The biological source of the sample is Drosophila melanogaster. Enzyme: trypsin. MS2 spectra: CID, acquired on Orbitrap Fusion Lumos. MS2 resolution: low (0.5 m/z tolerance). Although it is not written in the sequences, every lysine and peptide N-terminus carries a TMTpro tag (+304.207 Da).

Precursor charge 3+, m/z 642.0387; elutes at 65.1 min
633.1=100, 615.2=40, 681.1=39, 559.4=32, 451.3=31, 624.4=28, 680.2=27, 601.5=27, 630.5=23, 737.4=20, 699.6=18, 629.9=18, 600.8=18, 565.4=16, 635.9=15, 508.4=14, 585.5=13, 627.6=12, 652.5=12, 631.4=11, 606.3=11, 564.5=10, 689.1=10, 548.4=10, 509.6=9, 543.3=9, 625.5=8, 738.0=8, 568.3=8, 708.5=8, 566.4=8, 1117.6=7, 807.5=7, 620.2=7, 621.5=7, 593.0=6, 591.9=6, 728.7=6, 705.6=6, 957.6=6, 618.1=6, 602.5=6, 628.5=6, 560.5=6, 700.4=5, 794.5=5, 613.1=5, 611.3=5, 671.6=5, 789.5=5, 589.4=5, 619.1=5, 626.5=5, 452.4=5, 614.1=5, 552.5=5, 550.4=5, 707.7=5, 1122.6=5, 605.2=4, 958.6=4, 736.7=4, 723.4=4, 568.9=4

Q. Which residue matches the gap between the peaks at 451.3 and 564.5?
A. The separation is 113.2, consistent with leucine or isoleucine (L/I) at residue mass 113.1.

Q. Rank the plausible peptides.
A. NQIETQVNELK
Confidence in the match: 95%
Next best: none

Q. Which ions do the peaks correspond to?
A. 633.1: y8++, 681.1: b9++, 559.4: b7++, 451.3: y1, 737.4: b10++, 564.5: y2, 1117.6: b7, 807.5: y4, 452.4: y1 isotope

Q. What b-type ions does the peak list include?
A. b7, b9 and b10.

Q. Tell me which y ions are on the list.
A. y1, y2, y4 and y8.

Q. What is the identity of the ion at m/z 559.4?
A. You are looking at b7++ at m/z 559.4, which corresponds to the first 7 residues (NQIETQV), charge 2+.

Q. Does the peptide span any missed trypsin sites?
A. No site was missed.